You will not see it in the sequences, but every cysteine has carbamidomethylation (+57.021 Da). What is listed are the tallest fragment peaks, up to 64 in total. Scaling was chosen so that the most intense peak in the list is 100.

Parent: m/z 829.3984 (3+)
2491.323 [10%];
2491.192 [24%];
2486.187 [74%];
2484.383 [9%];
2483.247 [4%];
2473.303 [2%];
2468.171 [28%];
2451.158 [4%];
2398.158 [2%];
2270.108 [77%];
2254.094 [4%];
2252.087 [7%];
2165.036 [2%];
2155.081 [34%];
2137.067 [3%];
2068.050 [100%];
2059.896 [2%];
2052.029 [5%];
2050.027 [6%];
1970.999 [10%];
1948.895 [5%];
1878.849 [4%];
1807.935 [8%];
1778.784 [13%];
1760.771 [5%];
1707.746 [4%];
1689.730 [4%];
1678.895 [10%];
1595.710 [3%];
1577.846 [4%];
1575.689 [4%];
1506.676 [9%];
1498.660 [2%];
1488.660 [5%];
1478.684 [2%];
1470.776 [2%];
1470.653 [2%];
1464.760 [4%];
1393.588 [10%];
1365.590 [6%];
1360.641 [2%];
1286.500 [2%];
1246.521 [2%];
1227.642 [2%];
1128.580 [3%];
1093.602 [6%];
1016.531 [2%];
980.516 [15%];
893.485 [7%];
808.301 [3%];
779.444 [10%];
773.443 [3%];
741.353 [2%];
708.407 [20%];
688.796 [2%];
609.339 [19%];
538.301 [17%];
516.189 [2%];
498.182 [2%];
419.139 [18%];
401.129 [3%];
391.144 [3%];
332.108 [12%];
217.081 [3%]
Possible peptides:
1. SEDSPYETLHSFISNAVAPFFK (0.99)
Modifications: none; Molecular formula: C115H164N26O36; Monoisotopic mass: 2485.1802 Da; Precursor error: -2.7 ppm; Matched intensity: 82%; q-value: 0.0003; Protein: Cytoplasmic dynein 1 heavy chain 1 (Dync1h1, Q9JHU4); Taxon: Mus musculus; Residues the ladder does not order: S1-E2, H10-S11, P19-K22
Interpreted peaks:
m/z 217.08: b2
m/z 332.11: b3
m/z 391.14: a4
m/z 401.13: b4-H2O
m/z 419.14: b4
m/z 498.18: b5-H2O
m/z 516.19: b5
m/z 538.30: y4
m/z 609.34: y5
m/z 708.41: y6
m/z 741.35: int PYETLH
m/z 779.44: y7
m/z 808.30: b7
m/z 893.49: y8
m/z 980.52: y9
m/z 1093.60: y10
m/z 1246.52: b11
m/z 1365.59: a12
m/z 1393.59: b12
m/z 1464.76: y13
m/z 1478.68: a13
m/z 1488.66: b13-H2O
m/z 1506.68: b13
m/z 1575.69: b14-H2O
m/z 1577.85: y14
m/z 1678.90: y15
m/z 1689.73: b15-H2O
m/z 1707.75: b15
m/z 1760.77: b16-H2O
m/z 1778.78: b16
m/z 1807.94: y16
m/z 1948.90: b18
m/z 1971.00: y17
m/z 2050.03: y18-H2O
m/z 2068.05: y18
m/z 2137.07: y19-H2O
m/z 2155.08: y19
m/z 2252.09: y20-H2O
m/z 2270.11: y20
m/z 2486.19: prec

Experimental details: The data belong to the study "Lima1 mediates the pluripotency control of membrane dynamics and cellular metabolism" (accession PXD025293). Species: Mus musculus. Sample conditions: treatment: proximity-dependent biotinylation of Lima1 interactors; extract: anti-biotin antibody enrichment of biotinylated peptides. Protease: trypsin. Spectrometer: timsTOF Pro. Charge deconvolution was applied to those fragments whose charge was readable.